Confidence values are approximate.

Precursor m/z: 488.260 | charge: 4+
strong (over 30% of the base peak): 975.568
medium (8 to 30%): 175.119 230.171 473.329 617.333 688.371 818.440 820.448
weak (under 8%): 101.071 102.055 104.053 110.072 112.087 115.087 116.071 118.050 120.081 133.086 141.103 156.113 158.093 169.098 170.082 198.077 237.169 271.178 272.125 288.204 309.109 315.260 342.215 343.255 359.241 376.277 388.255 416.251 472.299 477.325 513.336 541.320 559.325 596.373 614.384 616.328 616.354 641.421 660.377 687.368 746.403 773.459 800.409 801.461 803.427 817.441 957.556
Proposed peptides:
1. [TMT6plex]-LESGMQNM[Oxidation]SIHTK[TMT6plex], probability 55%
2. [TMT6plex]-LESGM[Oxidation]QNMSIHTK[TMT6plex], probability 45%
Source protein: Keratin, type II cytoskeletal 8 (KRT8, P05787)
Position in protein: 402-414
Species: Homo sapiens
Annotation under the best match: 101.07 [imm. Q]; 102.06 [imm. E]; 104.05 [imm. M]; 110.07 [imm. H]; 230.17 [cleaved tag]; 315.26 [a1+]; 343.26 [b1+]; 376.28 [y1+]; 472.30 [b2+]; 477.33 [y2+]; 541.32 [b3-H2O+]; 559.33 [b3+]; 596.37 [y3-H2O+]; 614.38 [y3+]; 616.35 [b4+]

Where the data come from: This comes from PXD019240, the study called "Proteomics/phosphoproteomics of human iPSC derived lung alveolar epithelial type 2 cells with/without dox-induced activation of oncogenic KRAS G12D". The sample comes from Homo sapiens. Recorded for this sample: strain: iPSC line with NKX2-1 GFP and SFTPC tdTomato reporters; material: iPSC-derived alveolar epithelial type 2 cells; genotype: doxycycline-inducible KRAS G12D in AAVS1; extract: whole proteome; tmt mix: doxycycline vs vehicle. Digestion protease: trypsin. MS/MS acquired on Q Exactive HF-X. Fragment peaks have been charge-reduced to 1+ wherever their charge could be determined.